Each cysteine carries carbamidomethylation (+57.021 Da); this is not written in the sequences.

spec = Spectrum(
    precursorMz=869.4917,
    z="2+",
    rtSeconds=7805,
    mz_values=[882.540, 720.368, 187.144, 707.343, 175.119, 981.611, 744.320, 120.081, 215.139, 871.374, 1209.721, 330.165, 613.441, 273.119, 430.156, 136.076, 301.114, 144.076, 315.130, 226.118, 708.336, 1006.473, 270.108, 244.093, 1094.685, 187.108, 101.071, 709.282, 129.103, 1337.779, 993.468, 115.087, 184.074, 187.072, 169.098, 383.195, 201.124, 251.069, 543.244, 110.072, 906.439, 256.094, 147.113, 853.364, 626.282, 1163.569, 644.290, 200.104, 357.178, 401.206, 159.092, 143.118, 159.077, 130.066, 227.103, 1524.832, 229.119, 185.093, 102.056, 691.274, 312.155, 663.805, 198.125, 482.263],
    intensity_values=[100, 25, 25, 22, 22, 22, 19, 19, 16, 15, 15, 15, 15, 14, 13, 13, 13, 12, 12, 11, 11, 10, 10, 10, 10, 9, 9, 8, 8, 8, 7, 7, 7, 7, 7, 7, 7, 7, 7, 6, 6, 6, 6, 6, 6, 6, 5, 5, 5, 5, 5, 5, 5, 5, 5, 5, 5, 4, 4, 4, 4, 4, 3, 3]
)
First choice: TIDAQDLVPGDIVIIR
Match probability: 0.99
PTMs: none; Calculated monoisotopic mass: 1736.9672 Da; Share of listed intensity explained: 47%; Bond coverage: 9 of 15; From protein: Plasma membrane ATPase (D9Q98_007739, A0A9D4THE2); Taxon: Chlorella vulgaris
Ion assignments: y8 (882.540), a2 (187.144), y1 (175.119), y9 (981.611), b2 (215.139), y11 (1209.721), b3 (330.165), y5 (613.441), int DAQD (430.156), int DAQ (315.130), int PGD (270.108), y10 (1094.685), immonium Q (101.071), y12 (1337.779), b4-18 (383.195), b6-18 (626.282), b6 (644.290), int QDL (357.178), b4 (401.206), b3-18 (312.155), int PGDIV (482.263)

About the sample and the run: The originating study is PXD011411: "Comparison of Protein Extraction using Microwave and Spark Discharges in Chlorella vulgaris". The sample was prepared from Chlorella vulgaris. Pellets bead-homogenised in TRIS/NaCl/TCEP buffer with CHAPS rinse; acetone precipitation, TCEP reduction, iodoacetamide alkylation, trypsin digestion, C18 stage-tip desalting; nano-LC reversed-phase C18 245 min gradient on Q Exactive, DDA Top10 HCD, label-free. Recorded for this sample: material: whole cells; treatment: spark discharge; extract: pellet; time: directly processed. The protease used was trypsin. Instrument used: Q Exactive. Fragmentation used: HCD.